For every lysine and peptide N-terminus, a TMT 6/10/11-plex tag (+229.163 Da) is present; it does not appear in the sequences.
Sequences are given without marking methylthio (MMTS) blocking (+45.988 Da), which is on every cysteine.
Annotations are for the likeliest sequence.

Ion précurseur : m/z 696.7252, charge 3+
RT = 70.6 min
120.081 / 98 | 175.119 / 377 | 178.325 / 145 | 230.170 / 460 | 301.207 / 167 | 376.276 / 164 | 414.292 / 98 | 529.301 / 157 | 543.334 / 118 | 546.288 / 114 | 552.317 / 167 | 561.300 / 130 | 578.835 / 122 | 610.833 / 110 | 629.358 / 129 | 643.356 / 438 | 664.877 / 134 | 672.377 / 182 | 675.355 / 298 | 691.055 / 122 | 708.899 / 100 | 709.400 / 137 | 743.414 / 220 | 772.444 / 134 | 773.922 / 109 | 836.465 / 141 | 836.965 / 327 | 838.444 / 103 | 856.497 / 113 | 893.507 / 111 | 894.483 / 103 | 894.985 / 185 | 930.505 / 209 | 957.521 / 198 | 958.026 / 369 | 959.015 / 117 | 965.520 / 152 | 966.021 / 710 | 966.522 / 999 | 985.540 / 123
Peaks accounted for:
ion	m/z
y1+	175.119
y4+	546.288
y7++	552.317
y10++	708.899
y13++	894.483
b1+	301.207
b2+	414.292
b3+	543.334
b4+	672.377
b5+	743.414
b6+	856.497
b7+	985.540
b11++	836.465
b13++	957.521
precursor-NH3+++	691.055
tag ion	230.170
y10++ M+1	709.400
y13++ M+1	894.985
b13++ M+1	958.026
Call: ALEEALEAKEELER
Chance of being right: 99%
PTMs: only the fixed ones
Formula: C85[13C]8H156N20[15N]2O31
Calculated mass: 2087.1516 Da
Share of listed intensity explained: 42%
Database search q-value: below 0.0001
Protein: Myosin-11 (Myh11, O08638)
Order not fixed by the main ion series: A8-E10, L12-E13

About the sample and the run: Taxonomy: Mus musculus. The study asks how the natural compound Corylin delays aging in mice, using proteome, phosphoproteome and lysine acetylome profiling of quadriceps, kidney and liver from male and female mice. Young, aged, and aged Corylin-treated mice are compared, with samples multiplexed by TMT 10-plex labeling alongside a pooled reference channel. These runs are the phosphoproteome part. Experimental condition: strain: C57BL/6J; material: quadriceps muscle; extract: TiO2 phosphopeptide enrichment (acetyl-lysine flow-through); sex: male; mixed groups: young, aged, aged + Corylin, pooled reference. The protein sample was treated with trypsin for digestion. Recorded on Orbitrap Fusion Lumos.